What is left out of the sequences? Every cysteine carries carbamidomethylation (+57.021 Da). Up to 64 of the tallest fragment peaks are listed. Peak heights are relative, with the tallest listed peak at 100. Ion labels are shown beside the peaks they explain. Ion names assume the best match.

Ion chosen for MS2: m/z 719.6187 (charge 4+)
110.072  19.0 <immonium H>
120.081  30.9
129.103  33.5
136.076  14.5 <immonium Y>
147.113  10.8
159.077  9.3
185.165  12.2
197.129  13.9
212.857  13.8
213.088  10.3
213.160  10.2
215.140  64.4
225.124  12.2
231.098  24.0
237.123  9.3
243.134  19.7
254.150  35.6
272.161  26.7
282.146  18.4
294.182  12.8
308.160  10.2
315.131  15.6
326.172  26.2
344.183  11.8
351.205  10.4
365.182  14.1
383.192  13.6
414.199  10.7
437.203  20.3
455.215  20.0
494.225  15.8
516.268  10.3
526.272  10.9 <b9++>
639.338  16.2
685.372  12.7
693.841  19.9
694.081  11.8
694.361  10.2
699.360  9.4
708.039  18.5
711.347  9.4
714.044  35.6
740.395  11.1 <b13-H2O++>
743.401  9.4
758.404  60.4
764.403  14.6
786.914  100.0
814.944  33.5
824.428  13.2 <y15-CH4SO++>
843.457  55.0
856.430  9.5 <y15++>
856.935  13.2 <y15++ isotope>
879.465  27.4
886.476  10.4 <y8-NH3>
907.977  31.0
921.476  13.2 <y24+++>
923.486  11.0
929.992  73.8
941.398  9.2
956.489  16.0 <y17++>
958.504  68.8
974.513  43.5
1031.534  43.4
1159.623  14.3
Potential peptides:
#1 ISVHYNIHSLYGLM[Oxidation]EAQATESALRR - 0.60
Observed mass: 2874.446 Da

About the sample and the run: The sample was sourced from Danio rerio. Experimental condition: material: gastrointestinal tract. Digestion protease: trypsin. Measured on Q Exactive HF (HCD).